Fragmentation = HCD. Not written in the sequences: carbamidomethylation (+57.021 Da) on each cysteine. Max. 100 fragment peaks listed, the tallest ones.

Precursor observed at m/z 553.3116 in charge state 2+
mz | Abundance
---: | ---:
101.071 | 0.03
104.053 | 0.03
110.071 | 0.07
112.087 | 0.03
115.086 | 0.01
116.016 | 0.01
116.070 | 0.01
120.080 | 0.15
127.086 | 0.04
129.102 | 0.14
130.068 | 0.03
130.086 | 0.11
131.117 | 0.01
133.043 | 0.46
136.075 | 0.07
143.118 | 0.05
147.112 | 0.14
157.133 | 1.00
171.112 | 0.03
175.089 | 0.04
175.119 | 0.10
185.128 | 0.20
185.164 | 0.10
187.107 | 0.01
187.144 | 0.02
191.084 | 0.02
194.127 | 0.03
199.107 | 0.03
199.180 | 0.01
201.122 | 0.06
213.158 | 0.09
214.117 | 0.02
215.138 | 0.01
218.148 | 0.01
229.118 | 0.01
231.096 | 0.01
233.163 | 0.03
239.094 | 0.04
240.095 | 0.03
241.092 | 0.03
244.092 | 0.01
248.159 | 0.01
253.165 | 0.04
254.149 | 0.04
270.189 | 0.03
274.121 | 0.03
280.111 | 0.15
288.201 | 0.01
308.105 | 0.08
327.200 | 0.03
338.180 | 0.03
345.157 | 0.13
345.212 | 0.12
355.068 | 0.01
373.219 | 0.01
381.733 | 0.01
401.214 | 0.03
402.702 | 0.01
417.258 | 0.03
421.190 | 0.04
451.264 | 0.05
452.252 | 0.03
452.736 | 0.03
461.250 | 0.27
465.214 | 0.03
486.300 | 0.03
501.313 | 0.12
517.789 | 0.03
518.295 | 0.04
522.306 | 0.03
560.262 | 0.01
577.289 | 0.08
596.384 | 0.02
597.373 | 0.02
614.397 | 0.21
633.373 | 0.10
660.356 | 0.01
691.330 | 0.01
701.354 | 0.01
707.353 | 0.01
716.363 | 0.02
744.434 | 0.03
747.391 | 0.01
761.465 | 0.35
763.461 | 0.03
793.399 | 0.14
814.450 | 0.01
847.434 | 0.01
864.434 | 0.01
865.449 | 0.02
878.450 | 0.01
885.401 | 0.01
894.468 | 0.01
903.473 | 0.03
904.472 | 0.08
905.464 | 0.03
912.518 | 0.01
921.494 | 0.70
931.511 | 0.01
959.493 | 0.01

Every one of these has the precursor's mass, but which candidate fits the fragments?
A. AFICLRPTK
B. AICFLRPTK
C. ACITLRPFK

Pick B, AICFLRPTK. The counts of b and y ions that match are 6 for A, 11 for B and 4 for C.

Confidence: 0.99
Peak labels: imm. R-NH3 at 112.09 | imm. F at 120.08 | y1-H2O at 129.10 | y1-NH3 at 130.09 | imm. C(cam) at 133.04 | y1 at 147.11 | a2 at 157.13 | int(PT-CO) at 171.11 | b2 at 185.13 | int(PT) at 199.11 | y2 at 248.16 | int(LR) at 270.19 | int(IC) at 274.12 | int(CF-CO) at 280.11 | int(CF) at 308.11 | y3-H2O at 327.20 | b3 at 345.16 | y3 at 345.21 | int(FLR) at 417.26 | int(ICF) at 421.19 | y7-NH3++ at 452.74 | y7++ at 461.25 | y4 at 501.31 | y8++ at 517.79 | y8++ M+1 at 518.30 | int(CFLR) at 577.29 | y5-H2O at 596.38 | y5-NH3 at 597.37 | y5 at 614.40 | y6-NH3 at 744.43 | y6 at 761.47 | y7-NH3 at 904.47 | y7 at 921.49